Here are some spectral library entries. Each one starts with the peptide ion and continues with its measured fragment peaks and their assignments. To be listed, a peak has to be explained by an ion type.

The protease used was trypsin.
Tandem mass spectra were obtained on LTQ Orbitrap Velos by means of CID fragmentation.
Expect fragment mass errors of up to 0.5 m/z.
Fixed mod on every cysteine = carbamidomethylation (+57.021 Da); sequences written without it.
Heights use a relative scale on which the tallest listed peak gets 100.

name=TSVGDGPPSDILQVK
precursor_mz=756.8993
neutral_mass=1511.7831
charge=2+
idx          MZ           Relative     annotation
1            246.08       16           y2
2            442.23       19           b5-H2O
3            460.28       28           b5
4            487.40       19           y4
5            498.87       31           y9²⁺
6            527.34       15           y10²⁺
7            600.43       19           y5
8            662.92       65           y13²⁺
9            715.39       62           y6
10           748.29       93           precursor-H2O²⁺
11           899.67       19           y8
12           996.69       100          y9
13           997.62       30           y9 13C
14           1053.73      66           y10
15           1054.72      26           y10 13C
16           1168.75      18           y11
17           1225.76      27           y12
$$$$
Confidence in the match: 99%